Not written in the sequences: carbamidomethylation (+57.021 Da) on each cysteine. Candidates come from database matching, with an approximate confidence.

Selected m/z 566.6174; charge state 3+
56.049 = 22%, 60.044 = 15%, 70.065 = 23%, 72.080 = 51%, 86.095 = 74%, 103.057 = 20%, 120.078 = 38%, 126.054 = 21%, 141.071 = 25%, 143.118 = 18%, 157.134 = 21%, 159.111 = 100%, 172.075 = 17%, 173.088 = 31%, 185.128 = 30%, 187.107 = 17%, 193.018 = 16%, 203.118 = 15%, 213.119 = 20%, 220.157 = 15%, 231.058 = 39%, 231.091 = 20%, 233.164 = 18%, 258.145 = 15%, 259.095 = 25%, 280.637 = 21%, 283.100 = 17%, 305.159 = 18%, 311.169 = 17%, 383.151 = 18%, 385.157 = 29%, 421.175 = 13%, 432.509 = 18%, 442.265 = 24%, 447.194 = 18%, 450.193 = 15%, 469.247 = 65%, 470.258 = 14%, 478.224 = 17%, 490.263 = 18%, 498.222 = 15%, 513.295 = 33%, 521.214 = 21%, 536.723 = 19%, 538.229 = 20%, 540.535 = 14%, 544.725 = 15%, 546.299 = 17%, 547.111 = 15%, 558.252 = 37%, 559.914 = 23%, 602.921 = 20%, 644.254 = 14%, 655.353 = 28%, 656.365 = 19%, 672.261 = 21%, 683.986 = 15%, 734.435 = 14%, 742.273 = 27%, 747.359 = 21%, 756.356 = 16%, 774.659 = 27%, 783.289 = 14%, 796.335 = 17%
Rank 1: SVAAAIDDGGGESVFFR
Reliability: moderate, 75%
Labelled peaks: 60.044 [a1], 72.080 [imm V], 86.095 [imm L/I], 120.078 [imm F], 159.111 [a2], 187.107 [b2], 258.145 [b3], 305.159 [y2-NH3], 311.169 [b4-H2O], 469.247 [y3], 478.224 [y9²⁺], 513.295 [b6], 655.353 [y5], 747.359 [y15-H2O²⁺], 756.356 [y15²⁺]

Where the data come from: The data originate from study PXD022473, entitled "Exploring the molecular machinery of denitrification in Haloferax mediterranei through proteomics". This sample is of Haloferax mediterranei ATCC 33500 origin. Sample details: strain: R-4 (ATCC 33500); material: membrane fraction (detergent micelles); genotype: wild type; treatment: anaerobic with 50 mM nitrate (denitrifying); time: 6 days anaerobic incubation; medium: 20% salt water with 0.5% yeast extract; extract: Triton X-100 solubilised membrane proteins; method: reversed-phase peptide LC, positive ESI QTOF, Auto MS/MS. Proteolytic enzyme: trypsin. Fragmentation was carried out by CID.